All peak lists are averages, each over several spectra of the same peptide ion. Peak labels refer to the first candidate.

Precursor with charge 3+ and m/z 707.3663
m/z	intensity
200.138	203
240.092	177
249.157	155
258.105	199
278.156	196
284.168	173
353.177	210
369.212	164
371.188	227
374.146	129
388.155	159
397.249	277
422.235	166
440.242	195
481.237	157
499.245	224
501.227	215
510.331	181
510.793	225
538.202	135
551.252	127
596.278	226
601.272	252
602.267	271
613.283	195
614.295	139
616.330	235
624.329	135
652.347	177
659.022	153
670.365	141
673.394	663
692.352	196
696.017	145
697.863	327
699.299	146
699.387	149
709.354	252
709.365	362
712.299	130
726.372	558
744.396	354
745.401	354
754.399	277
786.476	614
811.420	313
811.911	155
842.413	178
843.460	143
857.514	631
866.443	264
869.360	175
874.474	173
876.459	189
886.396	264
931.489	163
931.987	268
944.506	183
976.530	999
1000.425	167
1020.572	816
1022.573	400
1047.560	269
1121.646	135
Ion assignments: 284.168 = y2 +HK, 397.249 = y3 +L, 510.331 = y4 +I, 673.394 = y5 +Y, 786.476 = y6 +L, 857.514 = y7 +A, 1020.572 = y8 +Y, 510.793 = y8^2+, 697.863 = y11^2+ +C(cam)N(deam)V, 754.399 = y12^2+ +L, 811.420 = y13^2+ +N, 931.987 = y15^2+ +LQ, 258.105 = b2 +EQ, 371.188 = b3 +L, 499.245 = b4 +Q, 613.283 = b5 +N, 726.372 = b6 +L, 886.396 = b7 +C(cam), 240.092 = b2-18, 353.177 = b3-18, 481.237 = b4-18, 709.354 = b6-17, 869.360 = b7-17, 388.155 = int(NLC(cam)), 614.295 = b5 13C, 811.911 = y13^2+ 13C
Potential peptides:
1) EQLQNLC(cam)N(deam)VYALYILHK - very high, 98%
Modified residues: carbamidomethylation on C7 and deamidation on N8
Molecular formula: C96H150N24O28S
Cleavages seen: 13 of 16

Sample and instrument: The specimen is from Zea mays. Tandem mass spectra were obtained by CID.